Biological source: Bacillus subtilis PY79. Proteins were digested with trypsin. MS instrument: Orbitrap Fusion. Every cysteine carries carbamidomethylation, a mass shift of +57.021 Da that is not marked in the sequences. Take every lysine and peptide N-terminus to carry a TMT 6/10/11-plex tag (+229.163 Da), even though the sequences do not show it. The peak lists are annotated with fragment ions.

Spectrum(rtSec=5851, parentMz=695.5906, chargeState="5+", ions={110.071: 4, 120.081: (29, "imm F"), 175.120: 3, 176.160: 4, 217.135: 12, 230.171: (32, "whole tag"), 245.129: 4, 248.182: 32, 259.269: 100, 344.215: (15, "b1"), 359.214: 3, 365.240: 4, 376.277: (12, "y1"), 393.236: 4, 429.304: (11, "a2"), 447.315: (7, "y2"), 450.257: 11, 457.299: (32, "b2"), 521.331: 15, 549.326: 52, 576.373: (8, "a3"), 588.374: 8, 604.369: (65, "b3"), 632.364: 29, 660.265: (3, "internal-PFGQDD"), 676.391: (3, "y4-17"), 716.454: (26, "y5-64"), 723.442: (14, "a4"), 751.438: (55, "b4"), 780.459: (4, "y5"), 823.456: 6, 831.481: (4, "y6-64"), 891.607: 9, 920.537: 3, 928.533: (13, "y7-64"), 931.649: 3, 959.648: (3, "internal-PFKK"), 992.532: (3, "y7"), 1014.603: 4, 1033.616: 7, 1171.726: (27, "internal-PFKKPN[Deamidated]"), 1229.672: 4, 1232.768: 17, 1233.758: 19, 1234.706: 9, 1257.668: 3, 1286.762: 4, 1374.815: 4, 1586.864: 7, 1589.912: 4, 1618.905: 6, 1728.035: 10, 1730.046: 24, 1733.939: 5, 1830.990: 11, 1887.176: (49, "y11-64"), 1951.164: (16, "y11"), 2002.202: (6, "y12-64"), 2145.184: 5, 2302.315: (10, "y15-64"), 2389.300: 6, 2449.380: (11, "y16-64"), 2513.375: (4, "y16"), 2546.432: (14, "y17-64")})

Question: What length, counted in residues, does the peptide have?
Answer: 22 residues in total.

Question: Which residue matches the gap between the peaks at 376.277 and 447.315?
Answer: For a gap of 71.038, the match is alanine (A), with residue mass 71.037.

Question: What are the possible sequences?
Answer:
1. NIFFIPFGQDDPFKKPN[Deamidated]SM[Oxidation]VAK | 95%

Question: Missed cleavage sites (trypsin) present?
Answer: 1 left uncut: after K14.

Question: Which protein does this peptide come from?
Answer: Dipicolinate synthase subunit B (dpaB, Q04810), residues 150 to 171.

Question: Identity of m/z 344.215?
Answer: Peak m/z 344.215 -> b1: the first residue (N), charge 1+.